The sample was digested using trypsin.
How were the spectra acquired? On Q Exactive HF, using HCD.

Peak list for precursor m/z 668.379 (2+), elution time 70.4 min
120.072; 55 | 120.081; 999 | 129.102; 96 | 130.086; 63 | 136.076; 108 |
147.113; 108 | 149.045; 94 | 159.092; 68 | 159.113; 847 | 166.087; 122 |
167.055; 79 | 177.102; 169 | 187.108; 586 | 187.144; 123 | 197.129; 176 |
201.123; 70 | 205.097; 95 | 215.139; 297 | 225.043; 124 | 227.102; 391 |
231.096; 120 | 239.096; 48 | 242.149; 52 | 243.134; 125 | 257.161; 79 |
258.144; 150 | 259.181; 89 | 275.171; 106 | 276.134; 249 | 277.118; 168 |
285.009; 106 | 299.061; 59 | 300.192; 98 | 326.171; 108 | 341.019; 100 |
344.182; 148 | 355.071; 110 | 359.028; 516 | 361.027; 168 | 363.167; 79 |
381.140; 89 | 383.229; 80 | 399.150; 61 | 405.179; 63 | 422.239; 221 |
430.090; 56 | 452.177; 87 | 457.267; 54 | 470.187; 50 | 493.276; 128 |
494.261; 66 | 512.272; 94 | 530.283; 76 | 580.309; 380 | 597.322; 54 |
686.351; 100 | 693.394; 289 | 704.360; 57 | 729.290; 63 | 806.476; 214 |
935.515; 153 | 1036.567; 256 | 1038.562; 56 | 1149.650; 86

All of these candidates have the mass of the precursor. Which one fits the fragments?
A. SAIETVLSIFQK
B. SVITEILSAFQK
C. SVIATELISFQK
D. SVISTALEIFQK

SVITEILSAFQK, option B.

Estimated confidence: 0.99
Peak identities:
immonium F 120.08
y_1-18 129.10
y_1-17 130.09
y_1 147.11
a_2 159.11
b_2 187.11
int(IT-28) 187.14
int(IT-18) 197.13
int(LS) 201.12
int(IT) 215.14
int(TE) 231.10
int(EI) 243.13
y_2-18 257.16
y_2-17 258.14
y_2 275.17
int(FQ) 276.13
b_3 300.19
int(ITE-18) 326.17
int(ITE) 344.18
b_4-18 383.23
y_3 422.24
int(ITEI) 457.27
y_4 493.28
b_5-18 512.27
b_5 530.28
y_5 580.31
y_6 693.39
y_7 806.48
y_8 935.52
y_9 1036.57
y_10 1149.65